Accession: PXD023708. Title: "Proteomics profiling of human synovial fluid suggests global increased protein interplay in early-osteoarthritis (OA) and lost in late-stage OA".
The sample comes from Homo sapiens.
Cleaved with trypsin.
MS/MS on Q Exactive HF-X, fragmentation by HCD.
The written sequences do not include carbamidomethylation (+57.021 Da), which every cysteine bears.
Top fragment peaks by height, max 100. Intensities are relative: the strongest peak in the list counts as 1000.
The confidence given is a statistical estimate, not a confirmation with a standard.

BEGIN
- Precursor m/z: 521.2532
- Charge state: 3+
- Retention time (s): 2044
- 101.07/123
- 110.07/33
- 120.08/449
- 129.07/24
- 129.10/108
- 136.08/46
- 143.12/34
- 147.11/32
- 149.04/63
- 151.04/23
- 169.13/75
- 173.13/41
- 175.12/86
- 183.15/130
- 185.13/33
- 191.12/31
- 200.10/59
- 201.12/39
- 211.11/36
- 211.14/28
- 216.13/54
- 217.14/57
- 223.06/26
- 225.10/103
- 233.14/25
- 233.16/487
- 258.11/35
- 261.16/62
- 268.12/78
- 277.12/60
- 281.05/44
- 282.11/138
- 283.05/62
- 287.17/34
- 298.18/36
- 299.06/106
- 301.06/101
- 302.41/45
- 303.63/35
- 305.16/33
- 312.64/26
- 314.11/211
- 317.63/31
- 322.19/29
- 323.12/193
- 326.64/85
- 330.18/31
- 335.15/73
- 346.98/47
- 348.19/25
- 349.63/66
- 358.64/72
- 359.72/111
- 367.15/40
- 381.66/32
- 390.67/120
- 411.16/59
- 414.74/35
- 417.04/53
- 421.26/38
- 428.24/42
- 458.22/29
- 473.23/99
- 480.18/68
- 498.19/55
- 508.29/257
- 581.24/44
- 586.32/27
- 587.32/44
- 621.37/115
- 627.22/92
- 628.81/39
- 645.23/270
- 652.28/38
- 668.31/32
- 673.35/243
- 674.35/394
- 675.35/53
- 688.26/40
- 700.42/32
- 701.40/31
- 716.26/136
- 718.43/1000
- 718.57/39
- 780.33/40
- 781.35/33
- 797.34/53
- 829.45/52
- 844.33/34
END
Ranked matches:
#1 SHGESM(+15.99)AQPLSVFR (almost certain, 99%)
Calculated mass: 1560.7355 Da
Bond coverage: 11 of 13
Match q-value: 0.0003
From protein: Cartilage acidic protein 1 (CRTAC1, Q9NQ79)
Species: Homo sapiens
Observed mass: 1560.738 Da
Residues the ladder does not order: S1-H2, G3-E4
Interpreted peaks: 175.12 y1 +R, 322.19 y2 +F, 421.26 y3 +V, 508.29 y4 +S, 621.37 y5 +L, 718.43 y6 +P, 359.72 y6^2, 225.10 b2 +SH, 411.16 b4 +GE, 498.19 b5 +S, 645.23 b6 +M(+15.99), 323.12 b6^2, 716.26 b7 +A, 358.64 b7^2, 844.33 b8 +Q, 305.16 y2-NH3, 701.40 y6-NH3, 829.45 y7-NH3, 414.74 y7-H2O^2, 480.18 b5-H2O, 627.22 b6-H2O, 314.11 b6-H2O^2, 349.63 b7-H2O^2, 173.13 int. LS-CO, 183.15 int. PL-CO, 200.10 int. AQ, 201.12 int. LS, 211.14 int. PL, 298.18 int. PLS, 101.07 immonium Q, 110.07 immonium H, 120.08 immonium F